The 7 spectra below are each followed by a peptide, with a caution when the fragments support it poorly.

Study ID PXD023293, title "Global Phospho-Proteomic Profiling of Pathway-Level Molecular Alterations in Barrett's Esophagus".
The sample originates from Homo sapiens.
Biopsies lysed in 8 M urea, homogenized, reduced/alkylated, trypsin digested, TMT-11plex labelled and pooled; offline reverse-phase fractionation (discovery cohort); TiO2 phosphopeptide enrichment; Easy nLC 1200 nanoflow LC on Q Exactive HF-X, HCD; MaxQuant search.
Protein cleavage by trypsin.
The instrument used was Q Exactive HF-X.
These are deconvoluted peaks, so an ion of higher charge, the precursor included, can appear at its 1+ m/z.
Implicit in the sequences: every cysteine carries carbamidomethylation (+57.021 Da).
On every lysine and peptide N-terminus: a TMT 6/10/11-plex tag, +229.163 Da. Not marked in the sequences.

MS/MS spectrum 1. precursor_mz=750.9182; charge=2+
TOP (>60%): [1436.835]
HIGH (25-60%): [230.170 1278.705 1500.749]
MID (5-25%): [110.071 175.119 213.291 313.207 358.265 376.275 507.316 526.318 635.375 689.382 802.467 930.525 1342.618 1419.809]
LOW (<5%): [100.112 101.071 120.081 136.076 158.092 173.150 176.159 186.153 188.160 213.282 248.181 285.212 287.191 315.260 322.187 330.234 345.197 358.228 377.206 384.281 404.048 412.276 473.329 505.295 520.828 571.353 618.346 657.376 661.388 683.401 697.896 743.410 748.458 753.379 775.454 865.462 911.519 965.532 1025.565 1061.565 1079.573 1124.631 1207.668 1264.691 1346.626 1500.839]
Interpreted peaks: 376.275 is y1, 507.316 is y2, 635.375 is y3, 748.458 is y4, 911.519 is y5, 1025.565 is y6, 1124.631 is y7, 377.206 is b1, 753.379 is b4, 358.265 is y1-H2O, 618.346 is y3-NH3, 412.276 is b2-CH4SO, 526.318 is b3-CH4SO, 689.382 is b4-CH4SO, 802.467 is b5-CH4SO, 930.525 is b6-CH4SO, 1061.565 is b7-CH4SO, 1500.839 is parent, 101.071 is imm. Q, 136.076 is imm. Y, 230.170 is cleaved tag
Shortlist:
1. M(+15.99)VNYIQMK - high
From protein: Twinfilin-2 (TWF2, Q6IBS0)
Position in protein: 197-204

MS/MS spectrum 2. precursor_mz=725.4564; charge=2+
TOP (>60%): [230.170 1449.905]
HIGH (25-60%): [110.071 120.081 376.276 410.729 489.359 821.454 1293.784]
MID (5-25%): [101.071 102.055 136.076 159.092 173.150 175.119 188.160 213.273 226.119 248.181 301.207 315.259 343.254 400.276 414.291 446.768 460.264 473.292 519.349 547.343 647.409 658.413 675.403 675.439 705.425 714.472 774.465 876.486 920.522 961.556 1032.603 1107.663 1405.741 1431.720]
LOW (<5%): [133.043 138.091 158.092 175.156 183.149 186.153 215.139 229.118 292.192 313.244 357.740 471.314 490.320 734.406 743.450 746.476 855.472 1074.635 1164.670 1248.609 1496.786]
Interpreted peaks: no assignments
Shortlist: no reliable match

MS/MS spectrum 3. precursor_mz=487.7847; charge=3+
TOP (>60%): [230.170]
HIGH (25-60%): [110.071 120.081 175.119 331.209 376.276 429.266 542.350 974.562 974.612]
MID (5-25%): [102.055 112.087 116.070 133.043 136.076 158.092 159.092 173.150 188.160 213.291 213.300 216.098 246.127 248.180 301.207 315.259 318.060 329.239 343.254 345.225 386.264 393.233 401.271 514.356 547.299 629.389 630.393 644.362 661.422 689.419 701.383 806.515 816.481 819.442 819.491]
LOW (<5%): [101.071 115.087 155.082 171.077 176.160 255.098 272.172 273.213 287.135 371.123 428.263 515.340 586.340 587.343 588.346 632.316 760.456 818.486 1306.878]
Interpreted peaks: no assignments
Shortlist: not identified

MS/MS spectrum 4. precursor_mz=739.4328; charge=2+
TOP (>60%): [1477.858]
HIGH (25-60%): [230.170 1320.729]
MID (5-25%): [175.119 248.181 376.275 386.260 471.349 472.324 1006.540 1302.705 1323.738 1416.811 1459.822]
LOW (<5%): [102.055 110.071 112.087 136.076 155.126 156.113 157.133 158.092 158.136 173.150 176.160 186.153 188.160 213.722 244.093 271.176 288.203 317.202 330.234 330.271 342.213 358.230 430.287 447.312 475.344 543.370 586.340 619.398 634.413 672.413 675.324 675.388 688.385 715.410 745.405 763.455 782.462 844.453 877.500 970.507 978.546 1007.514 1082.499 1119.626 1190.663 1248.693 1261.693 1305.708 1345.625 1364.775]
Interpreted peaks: 175.119 is y1, 288.203 is y2, 472.324 is y4, 1006.540 is b6, 1119.626 is b7, 1190.663 is b8, 158.092 is y1-NH3, 271.176 is y2-NH3, 342.213 is y3-NH3, 978.546 is a6, 1477.858 is parent, 102.055 is imm. E, 110.071 is imm. H, 112.087 is imm. R-NH3, 230.170 is cleaved tag
Shortlist:
1. EARWPHLALR - high
From protein: Galectin-12 (LGALS12, Q96DT0)
Position in protein: 120-129

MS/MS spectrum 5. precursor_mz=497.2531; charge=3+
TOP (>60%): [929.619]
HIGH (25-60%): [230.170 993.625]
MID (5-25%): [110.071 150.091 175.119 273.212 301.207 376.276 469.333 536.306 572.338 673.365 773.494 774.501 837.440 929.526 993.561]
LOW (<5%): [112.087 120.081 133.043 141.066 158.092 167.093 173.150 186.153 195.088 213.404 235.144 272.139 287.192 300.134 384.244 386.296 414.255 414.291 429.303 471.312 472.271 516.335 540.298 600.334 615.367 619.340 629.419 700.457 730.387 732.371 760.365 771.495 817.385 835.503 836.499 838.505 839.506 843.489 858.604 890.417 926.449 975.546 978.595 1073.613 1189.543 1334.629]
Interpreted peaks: no assignments
Shortlist: none found

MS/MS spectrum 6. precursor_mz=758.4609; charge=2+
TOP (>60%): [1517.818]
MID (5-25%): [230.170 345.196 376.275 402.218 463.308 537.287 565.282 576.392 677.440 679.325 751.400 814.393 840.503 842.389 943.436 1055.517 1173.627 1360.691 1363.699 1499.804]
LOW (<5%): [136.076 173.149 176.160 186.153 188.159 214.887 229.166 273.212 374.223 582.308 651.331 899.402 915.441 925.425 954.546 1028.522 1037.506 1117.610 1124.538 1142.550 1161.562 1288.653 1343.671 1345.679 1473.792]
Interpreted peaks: 376.275 is y1, 345.196 is b1, 402.218 is b2, 954.546 is b7, 374.223 is a2, 230.170 is cleaved tag
Shortlist:
1. DGTLLQPSVK - low

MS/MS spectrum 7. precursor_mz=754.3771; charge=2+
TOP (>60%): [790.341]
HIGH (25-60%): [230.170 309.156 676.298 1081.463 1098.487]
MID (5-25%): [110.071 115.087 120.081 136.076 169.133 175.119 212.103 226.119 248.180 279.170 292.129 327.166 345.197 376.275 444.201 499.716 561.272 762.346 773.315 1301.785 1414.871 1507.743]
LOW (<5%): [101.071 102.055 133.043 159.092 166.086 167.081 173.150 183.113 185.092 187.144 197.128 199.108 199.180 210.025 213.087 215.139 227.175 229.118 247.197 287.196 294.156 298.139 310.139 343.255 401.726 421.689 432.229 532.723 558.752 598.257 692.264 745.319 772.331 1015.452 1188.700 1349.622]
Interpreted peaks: no assignments
Shortlist: unidentified